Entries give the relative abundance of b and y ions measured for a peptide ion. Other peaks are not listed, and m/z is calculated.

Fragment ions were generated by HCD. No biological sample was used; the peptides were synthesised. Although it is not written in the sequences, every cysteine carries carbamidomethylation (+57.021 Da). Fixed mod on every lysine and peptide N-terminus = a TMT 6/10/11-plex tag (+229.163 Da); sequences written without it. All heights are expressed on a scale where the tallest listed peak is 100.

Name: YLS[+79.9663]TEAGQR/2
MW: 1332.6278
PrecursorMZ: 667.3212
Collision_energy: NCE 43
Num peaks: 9
175.119 100 y1
216.122 3 y4++
303.178 6 y2
360.199 12 y3
393.234 72 b1
431.236 64 y4
506.318 23 b2
560.279 9 y5
661.326 10 y6

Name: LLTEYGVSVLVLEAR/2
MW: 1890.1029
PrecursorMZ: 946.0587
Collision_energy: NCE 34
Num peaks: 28
175.119 33 y1
246.156 74 y2
343.254 100 b1
375.199 7 y3
456.338 65 b2
488.283 11 y4
557.386 26 b3
587.351 39 y5
686.429 49 b4
700.435 7 y6
799.504 6 y7
849.492 20 b5
886.536 18 y8
906.513 20 b6
985.604 7 y9
1005.582 19 b7
1042.625 27 y10
1092.614 10 b8
1191.682 7 b9
1205.689 23 y11
1304.766 9 b10
1334.731 11 y12
1403.835 6 b11
1435.779 25 y13
1516.919 2 b12
1548.863 18 y14
1645.961 2 b13
1716.999 1 b14

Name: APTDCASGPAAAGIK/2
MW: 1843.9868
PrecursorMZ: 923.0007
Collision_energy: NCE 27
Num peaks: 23
301.207 100 b1
376.276 48 y1
489.360 8 y2
499.308 3 b3
546.381 29 y3
614.335 74 b4
617.418 24 y4
688.456 12 y5
772.901 36 y14++
774.365 7 b5
845.402 13 b6
856.545 20 y7
913.567 25 y8
932.435 10 b7
989.456 8 b8
1000.599 17 y9
1071.636 6 y10
1157.546 6 b10
1228.583 9 b11
1231.667 28 y11
1299.620 5 b12
1469.726 5 b14
1544.794 12 y14

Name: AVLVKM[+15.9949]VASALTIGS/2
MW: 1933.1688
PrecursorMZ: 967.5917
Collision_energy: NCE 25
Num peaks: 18
276.155 3 y3
301.207 1 b1
377.203 3 y4
400.276 3 b2
490.287 4 y5
513.360 4 b3
608.399 4 b7++
612.428 5 b4
643.917 12 b8++
687.433 9 b9++
722.952 21 b10++
779.494 74 b11++
830.018 100 b12++
886.560 53 b13++
915.070 59 b14++
1215.790 3 b7
1286.827 5 b8
1444.896 3 b10

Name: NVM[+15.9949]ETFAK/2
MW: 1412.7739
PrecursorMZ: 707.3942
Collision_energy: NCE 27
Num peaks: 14
344.213 75 b1
376.276 63 y1
443.282 100 b2
447.313 42 y2
590.317 19 b3
594.381 34 y3
695.429 59 y4
719.360 37 b4
820.407 19 b5
824.472 27 y5
967.476 13 b6
971.507 28 y6
1038.513 16 b7
1070.575 20 y7

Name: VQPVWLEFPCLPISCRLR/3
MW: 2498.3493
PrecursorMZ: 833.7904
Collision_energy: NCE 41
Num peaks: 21
175.119 20 y1
288.203 9 y2
329.239 52 b1
444.304 4 y3
451.255 12 y7++
457.297 100 b2
507.797 3 y8++
554.350 11 b3
636.339 16 y10++
653.418 91 b4
691.367 2 y5
709.873 12 y11++
804.451 2 y6
839.498 50 b5
901.504 13 y7
923.976 3 y14++
952.582 13 b6
1022.037 3 y16++
1081.624 19 b7
1228.693 3 b8
1271.671 4 y10

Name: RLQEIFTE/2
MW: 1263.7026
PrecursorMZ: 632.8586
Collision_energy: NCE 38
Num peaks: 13
148.060 23 y1
249.108 39 y2
378.732 100 b4++
386.271 6 b1
396.177 3 y3
435.274 39 b5++
499.355 6 b2
508.808 39 b6++
559.332 12 b7++
627.414 4 b3
756.457 36 b4
869.541 19 b5
1016.609 10 b6

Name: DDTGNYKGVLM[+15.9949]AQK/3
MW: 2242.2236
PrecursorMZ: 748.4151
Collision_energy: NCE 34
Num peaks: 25
345.197 34 b1
376.276 40 y1
418.249 3 y5++
460.224 74 b2
504.334 25 y2
561.272 11 b3
575.371 45 y3
618.293 6 b4
626.832 53 b7++
655.343 42 b8++
674.923 5 y8++
704.877 100 b9++
722.407 14 y4
732.336 14 b5
756.455 6 y9++
761.419 70 b10++
834.937 12 b11++
835.491 13 y5
841.987 4 y11++
870.456 5 b12++
892.511 11 y12++
895.399 8 b6
934.485 7 b13++
950.024 6 y13++
991.581 5 y7